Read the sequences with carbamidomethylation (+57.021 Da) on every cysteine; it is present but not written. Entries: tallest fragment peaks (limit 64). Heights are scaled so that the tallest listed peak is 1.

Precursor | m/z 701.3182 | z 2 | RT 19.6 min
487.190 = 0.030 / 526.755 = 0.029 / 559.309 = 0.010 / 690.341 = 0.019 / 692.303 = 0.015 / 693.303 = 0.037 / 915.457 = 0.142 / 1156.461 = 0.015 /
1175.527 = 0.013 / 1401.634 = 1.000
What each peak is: 487.19 b4, 526.76 y9^2, 559.31 y5, 690.34 y6, 692.30 precursor-18^2, 915.46 y8, 1156.46 b10, 1401.63 precursor
Sequence: DFSHPQMPSEVK (90%)
PTMs: none | Formula: C61H92N16O20S | Theoretical neutral mass: 1400.6395 Da | Mass error: -12.6 ppm | Share of listed intensity explained: 96% | Bonds covered: 5 of 11 | Protein: T-complex protein 1 subunit epsilon (PDIGIT_LOCUS5019, A0A9W4XNY2) | Position in protein: 238-249 | Neutral mass: 1400.622 Da

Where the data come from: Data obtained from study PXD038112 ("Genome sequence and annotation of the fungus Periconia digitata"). Sample organism: Periconia digitata. Sample conditions: strain: Y3 (CNCM I-4278); material: mycelium. Digestion enzyme: trypsin. These spectra were measured on timsTOF Pro.